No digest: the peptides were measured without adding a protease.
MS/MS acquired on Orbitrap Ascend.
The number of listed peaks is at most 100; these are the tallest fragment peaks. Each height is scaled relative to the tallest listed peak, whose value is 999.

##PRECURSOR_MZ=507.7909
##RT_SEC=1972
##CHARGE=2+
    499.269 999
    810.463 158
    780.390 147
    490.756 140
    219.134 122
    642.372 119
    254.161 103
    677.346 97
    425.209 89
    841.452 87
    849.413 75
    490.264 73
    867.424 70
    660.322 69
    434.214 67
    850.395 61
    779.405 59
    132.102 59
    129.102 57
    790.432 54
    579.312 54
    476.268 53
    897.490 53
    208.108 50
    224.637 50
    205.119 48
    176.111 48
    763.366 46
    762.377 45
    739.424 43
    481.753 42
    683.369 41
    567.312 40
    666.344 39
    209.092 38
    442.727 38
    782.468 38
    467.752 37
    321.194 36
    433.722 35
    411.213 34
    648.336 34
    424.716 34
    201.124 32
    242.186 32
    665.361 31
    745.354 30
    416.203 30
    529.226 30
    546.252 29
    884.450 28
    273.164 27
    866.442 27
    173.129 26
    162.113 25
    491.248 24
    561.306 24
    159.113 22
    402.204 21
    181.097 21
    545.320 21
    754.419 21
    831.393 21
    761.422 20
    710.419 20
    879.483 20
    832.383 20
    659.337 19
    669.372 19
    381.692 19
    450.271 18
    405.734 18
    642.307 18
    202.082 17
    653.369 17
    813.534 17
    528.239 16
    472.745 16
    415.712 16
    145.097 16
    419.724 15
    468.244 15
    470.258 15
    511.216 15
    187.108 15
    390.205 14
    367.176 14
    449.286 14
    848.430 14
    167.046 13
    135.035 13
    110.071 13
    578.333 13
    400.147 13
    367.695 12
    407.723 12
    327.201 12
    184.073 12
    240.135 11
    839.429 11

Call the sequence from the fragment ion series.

In neutral form, the 2+ precursor at m/z 507.7909 has a mass of 1013.567 Da.

Reading from the C-terminal end, the y series starts at water plus a proton (19.018):
y2 205.119: +186.101 = a gap that fits S + V (order open)
y(n) 470.258: +265.139 = a gap that fits H + K (order open)
y(n) 567.312: +97.054 = P
y(n) 761.422: +194.110 = perhaps P + P
Last y -> MH+ (whole peptide): 253.15 = a gap that fits P + R (order open)

Beginning at a proton (1.007), read the b ions from the N-terminus:
b2 254.161: +253.154 = a gap that fits P + R (order open)
b(n) 545.320: +291.159 = a gap that fits K + Y (order open)
b(n) 642.372: +97.052 = P
b(n) 739.424: +97.052 = P
b(n) 810.463: +71.039 = A
b(n) 897.490: +87.027 = S
The gap from the last b ion to the whole peptide (MH+, less water) is 99.07, which corresponds to V

Combined: [253.154 Da][194.110 Da]PPPASV. These steps give only the mass of each gap.

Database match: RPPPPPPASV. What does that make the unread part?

- RP: calculated 253.154, observed 253.154
- PP: calculated 194.106, observed 194.110
Peptide mass: 1013.566 Da (calculated).

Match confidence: secure, 99%
Fragment assignments: 205.119 [y2+]; 470.258 [y5+]; 567.312 [y6+]; 761.422 [y8+]; 254.161 [b2+]; 545.320 [b5+]; 273.164 [b5++]; 642.372 [b6+]; 739.424 [b7+]; 810.463 [b8+]; 405.734 [b8++]; 897.490 [b9+]; 187.108 [y2-H2O+]; 879.483 [b9-H2O+]; 782.468 [a8+]